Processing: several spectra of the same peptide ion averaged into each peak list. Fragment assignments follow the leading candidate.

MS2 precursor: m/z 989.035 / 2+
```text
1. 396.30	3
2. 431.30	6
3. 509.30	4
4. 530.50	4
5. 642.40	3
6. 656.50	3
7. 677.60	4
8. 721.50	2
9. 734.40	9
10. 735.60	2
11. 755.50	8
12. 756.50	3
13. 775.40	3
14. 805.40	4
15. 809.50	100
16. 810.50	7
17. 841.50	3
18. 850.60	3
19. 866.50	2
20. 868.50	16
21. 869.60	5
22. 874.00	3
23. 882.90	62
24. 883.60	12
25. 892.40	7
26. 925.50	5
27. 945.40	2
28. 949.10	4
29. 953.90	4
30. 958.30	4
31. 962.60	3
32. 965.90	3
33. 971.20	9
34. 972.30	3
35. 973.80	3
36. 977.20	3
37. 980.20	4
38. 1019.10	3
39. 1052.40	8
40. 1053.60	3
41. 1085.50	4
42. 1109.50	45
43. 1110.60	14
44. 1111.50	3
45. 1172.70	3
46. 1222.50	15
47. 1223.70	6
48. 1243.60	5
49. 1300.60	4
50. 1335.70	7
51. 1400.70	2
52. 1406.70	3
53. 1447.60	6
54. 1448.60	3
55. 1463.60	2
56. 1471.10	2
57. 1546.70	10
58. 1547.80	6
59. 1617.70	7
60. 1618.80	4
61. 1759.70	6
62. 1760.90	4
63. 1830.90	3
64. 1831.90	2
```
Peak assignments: y_4 at 431.30 | y_7 +GFV at 734.40 | y_8 +A at 805.40 | y_9 +S at 892.40 | y_10 +C[Carbamidomethyl] at 1052.40 | y_11 +G at 1109.50 | y_12 +I at 1222.50 | y_13 +L at 1335.70 | y_14 +A at 1406.70 | y_17 +PGG at 1617.70 | y_17++ at 809.50 | y_18++ +F at 882.90 | b_7 at 642.40 | b_8 +L at 755.50 | b_9 +I at 868.50 | b_10 +G at 925.50 | b_11 +C[Carbamidomethyl] at 1085.50 | b_12 +S at 1172.70 | b_13 +A at 1243.60 | b_14 +G at 1300.60 | b_15 +F at 1447.60 | b_16 +V at 1546.70 | b_19 +NVA at 1830.90 | b_9-H2O at 850.60 | y_7 iso1 at 735.60 | b_8 iso1 at 756.50 | b_9 iso1 at 869.60 | y_10 iso1 at 1053.60 | y_11 iso1 at 1110.60 | y_12 iso1 at 1223.70 | b_15 iso1 at 1448.60 | b_16 iso1 at 1547.80 | y_17 iso1 at 1618.80 | b_19 iso1 at 1831.90
Proposed peptides:
- LVFPGGALIGC[Carbamidomethyl]SAGFVNVAK	99%
Modifications: carbamidomethylation on C11
Chemical formula: C91H145N23O24S
Theoretical neutral mass: 1976.0554 Da
Protein: Probable electron transfer flavoprotein-ubiquinone oxidoreductase, mitochondrial (SPAC20G8.04c, P87111)

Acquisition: Species of origin: Schizosaccharomyces pombe. Fragmentation | CID. Low-resolution MS/MS; allow 0.5 m/z on fragment masses.